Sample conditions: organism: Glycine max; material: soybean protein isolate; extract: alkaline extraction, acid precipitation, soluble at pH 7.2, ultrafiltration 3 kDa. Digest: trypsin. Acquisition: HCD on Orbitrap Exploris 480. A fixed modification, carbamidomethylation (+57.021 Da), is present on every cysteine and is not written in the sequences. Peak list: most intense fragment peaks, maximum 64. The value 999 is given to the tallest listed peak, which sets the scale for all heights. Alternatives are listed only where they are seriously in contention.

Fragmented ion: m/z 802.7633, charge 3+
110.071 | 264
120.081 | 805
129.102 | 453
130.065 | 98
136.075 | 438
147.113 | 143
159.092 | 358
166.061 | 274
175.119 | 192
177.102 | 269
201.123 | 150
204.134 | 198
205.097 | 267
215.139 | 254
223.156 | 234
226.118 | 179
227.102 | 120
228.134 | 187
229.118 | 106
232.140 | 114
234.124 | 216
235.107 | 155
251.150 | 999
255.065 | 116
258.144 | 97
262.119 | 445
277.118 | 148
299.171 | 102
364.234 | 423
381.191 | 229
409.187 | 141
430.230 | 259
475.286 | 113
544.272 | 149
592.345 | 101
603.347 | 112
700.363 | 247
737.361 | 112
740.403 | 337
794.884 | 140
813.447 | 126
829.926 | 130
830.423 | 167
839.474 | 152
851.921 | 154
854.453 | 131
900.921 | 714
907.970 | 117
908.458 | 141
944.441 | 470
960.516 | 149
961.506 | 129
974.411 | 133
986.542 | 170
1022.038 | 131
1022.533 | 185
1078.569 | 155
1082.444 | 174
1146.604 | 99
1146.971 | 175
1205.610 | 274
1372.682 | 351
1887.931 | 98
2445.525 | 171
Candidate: LHLIDLSNKPEWFLGVNPEGK
P(correct): 0.99
Alternatives: nothing close
Measured neutral mass: 2405.268 Da
Order taken from the database: L1-H2, I4-D5, L6-K9, P10-E11, G15-V16, P18-E19
Annotated peaks:
110.07 → immonium H
120.08 → immonium F
129.10 → y(1)-H2O
147.11 → y(1)
159.09 → immonium W
204.13 → y(2)
223.16 → a(2)
251.15 → b(2)
364.23 → b(3)
430.23 → y(4)
544.27 → y(5)
592.35 → b(5)
700.36 → y(7)
813.45 → y(8)
907.97 → y(16)^2+
960.52 → y(9)
1022.04 → y(18)^2+
1022.53 → y(18)^2+ 13C
1078.57 → y(19)^2+
1146.60 → y(10)
1372.68 → y(12)